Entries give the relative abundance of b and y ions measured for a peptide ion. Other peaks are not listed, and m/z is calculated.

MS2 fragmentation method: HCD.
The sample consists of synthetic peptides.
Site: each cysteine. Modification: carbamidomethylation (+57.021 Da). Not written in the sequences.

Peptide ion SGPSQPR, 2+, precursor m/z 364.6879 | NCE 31
145.061 15 b2+
175.119 9 y1+
242.114 3 b3+
272.172 30 y2+
292.661 94 y5++
321.172 8 y6++
400.230 20 y3+
487.262 100 y4+
584.315 51 y5+
641.337 9 y6+

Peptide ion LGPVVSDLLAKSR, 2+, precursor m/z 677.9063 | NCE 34
171.113 3 b2+
175.119 5 y1+
262.151 7 y2+
268.166 14 b3+
367.234 15 b4+
390.246 8 y3+
445.259 3 y8++
461.283 16 y4+
466.302 6 b5+
494.793 15 y9++
544.327 5 y10++
574.367 15 y5+
592.854 53 y11++
621.364 35 y12++
668.361 2 b7+
687.451 24 y6+
802.478 19 y7+
889.510 100 y8+
988.579 73 y9+
1087.647 15 y10+
1184.700 4 y11+
1241.721 3 y12+

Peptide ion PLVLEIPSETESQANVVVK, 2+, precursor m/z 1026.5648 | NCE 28
147.113 2 y1+
211.144 14 b2+
246.181 2 y2+
310.213 26 b3+
345.250 4 y3+
423.297 12 b4+
552.339 65 b5+
629.398 3 y6+
665.423 64 b6+
694.357 5 y13++
750.899 3 y14++
844.489 2 y8+
973.531 1 y9+
1074.579 6 y10+
1290.654 4 y12+
1387.706 100 y13+
1500.790 11 y14+
1629.833 5 y15+
1742.917 1 y16+

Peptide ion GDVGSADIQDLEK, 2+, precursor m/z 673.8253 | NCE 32
147.113 14 y1+
173.056 15 b2+
272.124 22 b3+
276.155 13 y2+
329.146 12 b4+
389.239 21 y3+
416.178 7 b5+
466.240 1 y8++
487.215 5 b6+
504.266 34 y4+
587.801 3 y11++
602.242 3 b7+
632.325 37 y5+
715.326 3 b8+
745.409 40 y6+
860.436 55 y7+
931.473 48 y8+
1018.505 42 y9+
1075.527 100 y10+
1174.595 3 y11+

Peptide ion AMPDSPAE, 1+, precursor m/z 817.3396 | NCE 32
148.060 2 y1+
203.085 2 b2+
219.098 8 y2+
316.150 100 y3+
403.182 35 y4+
502.197 4 b5+
518.209 1 y5+
615.262 66 y6+
746.303 3 y7+

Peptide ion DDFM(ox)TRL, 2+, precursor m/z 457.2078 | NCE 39
132.102 6 y1+
231.061 32 b2+
288.203 23 y2+
342.181 7 y5++
378.130 5 b3+
389.251 100 y3+
536.286 73 y4+
683.354 24 y5+

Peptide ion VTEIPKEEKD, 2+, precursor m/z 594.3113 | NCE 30
134.045 2 y1+
201.123 30 b2+
262.140 8 y2+
330.166 39 b3+
373.190 5 y6++
391.182 8 y3+
429.732 5 y7++
443.250 8 b4+
494.253 10 y8++
520.225 4 y4+
527.793 3 b9++
544.777 39 y9++
648.320 3 y5+
745.373 100 y6+
797.440 5 b7+
858.457 18 y7+
926.483 5 b8+
987.499 26 y8+
1088.547 11 y9+

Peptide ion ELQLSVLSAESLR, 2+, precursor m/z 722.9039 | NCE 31
175.119 9 y1+
243.134 4 b2+
288.203 1 y2+
371.193 35 b3+
375.235 8 y3+
484.277 7 b4+
504.278 6 y4+
571.309 2 b5+
575.315 14 y5+
662.347 49 y6+
670.377 1 b6+
775.431 71 y7+
874.499 35 y8+
961.531 100 y9+
1074.615 46 y10+

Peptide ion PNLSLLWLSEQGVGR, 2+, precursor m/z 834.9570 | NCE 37
175.119 10 y1+
212.103 100 b2+
232.140 6 y2+
325.187 37 b3+
331.209 2 y3+
388.230 9 y4+
412.219 18 b4+
516.289 19 y5+
525.303 9 b5+
638.387 4 b6+
645.331 9 y6+
732.363 41 y7+
845.448 47 y8+
937.551 1 b8+
1031.527 90 y9+
1144.611 61 y10+
1257.695 26 y11+
1344.727 36 y12+
1457.811 14 y13+
1571.854 6 y14+

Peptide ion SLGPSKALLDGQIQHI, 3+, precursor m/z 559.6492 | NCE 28
132.102 2 y1+
201.123 29 b2+
258.145 6 b3+
269.161 16 y2+
348.195 1 y6++
377.727 1 b8++
397.219 7 y3+
405.709 1 y7++
462.251 1 y8++
510.303 11 y4+
618.359 3 y11++
638.362 3 y5+
641.362 5 b7+
661.875 2 y12++
695.383 14 y6+
710.401 14 y13++
738.912 100 y14++
754.446 14 b8+
810.410 21 y7+
867.530 3 b9+
923.495 7 y8+
982.557 2 b10+
1036.579 4 y9+
1107.616 4 y10+

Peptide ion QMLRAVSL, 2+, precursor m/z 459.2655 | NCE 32
132.102 71 y1+
219.134 95 y2+
260.106 5 b2+
300.668 3 b5++
350.202 4 b6++
373.190 1 b3+
393.718 61 b7++
529.292 7 b4+
545.341 30 y5+
600.329 13 b5+
658.425 100 y6+
699.397 22 b6+
786.429 15 b7+
789.465 33 y7+

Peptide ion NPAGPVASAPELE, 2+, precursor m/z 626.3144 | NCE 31
148.060 100 y1+
212.103 14 b2+
261.145 70 y2+
283.140 9 b3+
487.240 63 y4+
536.283 25 b6+
558.277 8 y5+
607.320 27 b7+
694.352 15 b8+
765.389 82 b9+
991.484 62 b11+
1104.568 10 b12+

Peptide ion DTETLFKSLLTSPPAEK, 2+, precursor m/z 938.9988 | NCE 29
147.113 8 y1+
217.082 4 b2+
276.155 4 y2+
346.124 4 b3+
444.245 17 y4+
447.172 25 b4+
541.298 100 y5+
560.256 12 b5+
628.330 25 y6+
659.374 4 y12++
707.325 12 b6+
729.378 21 y7+
766.440 12 y14++
842.462 17 y8+
881.485 12 y16++
922.452 12 b8+
955.546 12 y9+
1035.536 8 b9+
1042.578 46 y10+
1148.620 4 b10+
1170.673 29 y11+
1317.741 29 y12+
1336.699 8 b12+
1430.825 4 y13+

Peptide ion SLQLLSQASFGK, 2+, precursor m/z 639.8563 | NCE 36
147.113 16 y1+
201.123 65 b2+
204.134 45 y2+
329.182 83 b3+
351.203 38 y3+
419.227 3 y8++
438.235 52 y4+
442.266 25 b4+
509.272 44 y5+
555.350 3 b5+
637.330 21 y6+
724.362 100 y7+
837.446 66 y8+
950.531 41 y9+
1078.589 8 y10+